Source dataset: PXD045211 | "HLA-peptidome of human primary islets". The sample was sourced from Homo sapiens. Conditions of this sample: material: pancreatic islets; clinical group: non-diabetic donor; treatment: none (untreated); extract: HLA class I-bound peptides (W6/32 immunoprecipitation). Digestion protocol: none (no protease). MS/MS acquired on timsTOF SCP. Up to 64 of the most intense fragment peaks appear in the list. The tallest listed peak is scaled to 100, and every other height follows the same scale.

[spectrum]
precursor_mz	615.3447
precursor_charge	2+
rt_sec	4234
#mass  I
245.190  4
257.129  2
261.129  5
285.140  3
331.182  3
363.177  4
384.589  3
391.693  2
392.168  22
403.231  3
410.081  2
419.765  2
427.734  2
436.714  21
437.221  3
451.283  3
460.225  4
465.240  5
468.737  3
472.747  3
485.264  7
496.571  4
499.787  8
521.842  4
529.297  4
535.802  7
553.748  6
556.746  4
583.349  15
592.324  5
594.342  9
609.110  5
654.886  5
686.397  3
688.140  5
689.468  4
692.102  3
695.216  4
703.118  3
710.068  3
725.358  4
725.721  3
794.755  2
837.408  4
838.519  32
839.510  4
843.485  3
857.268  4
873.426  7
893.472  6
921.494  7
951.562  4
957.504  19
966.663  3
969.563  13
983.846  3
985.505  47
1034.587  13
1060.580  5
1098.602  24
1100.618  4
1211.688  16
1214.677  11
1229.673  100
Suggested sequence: M[Oxidation]LMPVHFLLL
Estimated probability: 99%
Formula: C59H96N12O12S2 | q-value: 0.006 | Source protein: Urocortin-3 (UCN3, Q969E3) | Residues: 1-10 | Neutral mass: 1228.675 Da
Peak identities:
- p, 1229.673
- b(8), 985.505
- y(7), 838.519
- b(9), 1098.602
- b(3), 392.168
- b(7)^2+, 436.714
- a(8), 957.504
- p-CH4SO^2+, 583.349
- b(9)-CH4SO, 1034.587
- y(8), 969.563
- internal PVHFL, 594.342
- b(8)-CH4SO, 921.494
- b(2), 261.129
- b(6)^2+, 363.177
- b(6), 725.358
- y(7) M+1, 839.510
- y(2), 245.190
- b(7)^2+ M+1, 437.221
- y(7)^2+, 419.765